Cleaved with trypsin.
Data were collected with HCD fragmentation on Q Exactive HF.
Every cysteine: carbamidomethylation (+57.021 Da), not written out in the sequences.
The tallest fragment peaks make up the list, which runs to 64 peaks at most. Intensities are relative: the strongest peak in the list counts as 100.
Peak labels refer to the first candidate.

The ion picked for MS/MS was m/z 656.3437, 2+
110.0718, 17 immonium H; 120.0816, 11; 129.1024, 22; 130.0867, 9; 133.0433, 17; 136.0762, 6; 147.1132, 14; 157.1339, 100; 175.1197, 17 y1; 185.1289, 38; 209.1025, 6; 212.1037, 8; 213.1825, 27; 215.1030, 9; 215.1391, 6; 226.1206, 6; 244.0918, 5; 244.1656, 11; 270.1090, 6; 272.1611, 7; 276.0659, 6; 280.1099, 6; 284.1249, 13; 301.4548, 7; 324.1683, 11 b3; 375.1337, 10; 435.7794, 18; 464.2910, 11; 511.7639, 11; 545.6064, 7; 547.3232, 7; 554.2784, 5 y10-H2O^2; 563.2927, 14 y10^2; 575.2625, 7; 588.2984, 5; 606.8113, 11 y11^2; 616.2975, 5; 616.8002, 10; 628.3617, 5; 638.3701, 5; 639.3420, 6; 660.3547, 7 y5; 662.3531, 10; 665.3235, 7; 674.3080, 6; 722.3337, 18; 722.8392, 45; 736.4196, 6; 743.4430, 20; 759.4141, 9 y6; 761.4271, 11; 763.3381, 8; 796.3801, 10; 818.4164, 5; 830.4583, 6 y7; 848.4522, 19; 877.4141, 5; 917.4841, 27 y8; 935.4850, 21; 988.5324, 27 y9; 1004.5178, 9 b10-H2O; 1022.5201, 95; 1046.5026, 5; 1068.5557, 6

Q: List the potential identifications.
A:
  VSHASAVWIADR: confident, 99%

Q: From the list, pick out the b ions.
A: b3.

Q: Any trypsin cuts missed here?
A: Zero.

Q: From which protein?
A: Carboxypeptidase A2 (Pancreatic) (cpa2, Q6DHB8), residues 184 to 195.